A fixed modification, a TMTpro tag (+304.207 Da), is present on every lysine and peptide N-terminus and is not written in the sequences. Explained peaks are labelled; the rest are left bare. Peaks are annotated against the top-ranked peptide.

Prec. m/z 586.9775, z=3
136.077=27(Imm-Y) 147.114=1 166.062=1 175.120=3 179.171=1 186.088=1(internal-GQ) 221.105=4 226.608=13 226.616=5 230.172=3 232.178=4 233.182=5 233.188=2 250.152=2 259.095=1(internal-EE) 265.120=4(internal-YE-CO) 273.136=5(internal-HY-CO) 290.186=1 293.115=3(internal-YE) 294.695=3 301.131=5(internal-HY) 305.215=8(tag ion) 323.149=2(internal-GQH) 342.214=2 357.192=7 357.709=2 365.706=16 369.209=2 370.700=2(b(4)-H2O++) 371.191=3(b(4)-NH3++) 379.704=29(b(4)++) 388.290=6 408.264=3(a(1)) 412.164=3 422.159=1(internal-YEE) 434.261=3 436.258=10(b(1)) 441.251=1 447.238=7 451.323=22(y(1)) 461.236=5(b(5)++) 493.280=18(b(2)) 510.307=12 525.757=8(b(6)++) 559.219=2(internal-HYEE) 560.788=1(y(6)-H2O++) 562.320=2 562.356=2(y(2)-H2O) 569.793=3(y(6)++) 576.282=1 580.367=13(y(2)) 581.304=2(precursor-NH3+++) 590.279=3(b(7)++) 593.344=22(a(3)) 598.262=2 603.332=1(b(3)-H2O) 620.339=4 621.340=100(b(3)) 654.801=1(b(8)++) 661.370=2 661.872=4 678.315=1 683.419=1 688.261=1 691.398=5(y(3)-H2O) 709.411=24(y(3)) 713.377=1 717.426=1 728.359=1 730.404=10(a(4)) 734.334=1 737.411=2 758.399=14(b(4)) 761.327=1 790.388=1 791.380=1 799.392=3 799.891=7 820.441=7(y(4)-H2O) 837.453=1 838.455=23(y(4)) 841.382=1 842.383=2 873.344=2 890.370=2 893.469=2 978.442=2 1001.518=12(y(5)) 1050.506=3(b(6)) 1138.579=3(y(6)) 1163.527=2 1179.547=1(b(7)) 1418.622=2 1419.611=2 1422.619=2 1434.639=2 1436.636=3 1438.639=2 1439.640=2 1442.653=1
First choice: MGQHYEEEK
Estimated confidence: very high, 99%
PTMs: only the fixed ones
Elemental formula: C64[13C]14H121N15[15N]4O24S
Error: +11.5 ppm
Species: Mus musculus
Neutral mass: 1757.911 Da

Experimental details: Sample origin: Mus musculus. Recorded for this sample: run type: fraction series; material: neocortex; fraction: basic pH fraction 54. Protein cleavage by trypsin. Fragmentation: HCD; instrument: Orbitrap Exploris 480.